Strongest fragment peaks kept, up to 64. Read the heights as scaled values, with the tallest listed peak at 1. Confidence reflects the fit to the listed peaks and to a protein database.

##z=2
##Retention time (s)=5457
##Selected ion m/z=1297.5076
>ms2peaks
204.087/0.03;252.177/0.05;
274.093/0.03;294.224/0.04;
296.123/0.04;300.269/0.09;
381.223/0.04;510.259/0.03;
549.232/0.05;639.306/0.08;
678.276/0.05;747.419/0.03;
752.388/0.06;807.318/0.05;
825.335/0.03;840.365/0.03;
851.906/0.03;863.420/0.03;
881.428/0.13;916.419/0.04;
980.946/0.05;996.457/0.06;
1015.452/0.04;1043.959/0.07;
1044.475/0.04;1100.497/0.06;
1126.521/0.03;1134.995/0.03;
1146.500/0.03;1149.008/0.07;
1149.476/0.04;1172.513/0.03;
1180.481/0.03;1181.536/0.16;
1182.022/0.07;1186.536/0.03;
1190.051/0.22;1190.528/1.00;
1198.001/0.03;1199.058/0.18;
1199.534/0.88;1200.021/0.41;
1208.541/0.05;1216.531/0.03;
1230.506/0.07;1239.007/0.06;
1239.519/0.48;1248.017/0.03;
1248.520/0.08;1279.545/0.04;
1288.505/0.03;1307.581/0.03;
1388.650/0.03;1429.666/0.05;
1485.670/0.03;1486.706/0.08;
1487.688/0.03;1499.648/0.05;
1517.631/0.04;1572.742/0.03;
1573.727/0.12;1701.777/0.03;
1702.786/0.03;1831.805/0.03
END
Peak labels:
y2: 252.177
y3: 381.223
y4: 510.259
y5: 639.306
y6: 752.388
y7: 881.428
y8: 996.457
y11: 1429.666
y12: 1486.706
y13: 1573.727
y14: 1702.786
y14++: 851.906
y15: 1831.805
y15++: 916.419
y16++: 980.946
y19++: 1149.476
y7-H2O: 863.420
y10-H2O: 1279.545
y17-H3PO4++: 1015.452
y18-H3PO4++: 1043.959
y19-H3PO4++: 1100.497
prec-H3PO4++: 1248.520
prec-H2O++: 1288.505
Best candidate: ES[Phospho]LGS[Phospho]EEESGK[Label:2H(4)]DWDELEEEAR[Label:13C(6)] (very high, 99%)
Mass error: -0.8 ppm; Share of listed intensity explained: 21%; Backbone bonds with an ion: 14 of 20; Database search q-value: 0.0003; Source protein: FACT complex subunit SPT16 (SUPT16H, Q9Y5B9); Protein's organism: Homo sapiens; Measured neutral mass: 2593.001 Da

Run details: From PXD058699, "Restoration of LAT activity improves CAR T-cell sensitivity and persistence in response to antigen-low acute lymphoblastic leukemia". Taxon: Homo sapiens. The sample: strain: Jurkat (CD22BBz CAR clone) co-incubated with NALM6; material: cells; time: 15 min co-incubation; extract: phosphopeptides (TiO2 and Fe-NTA enrichment); fraction: high pH fraction 5. Digested with trypsin. The peptide ions were fragmented by HCD; the mass spectrometer was Q Exactive HF-X.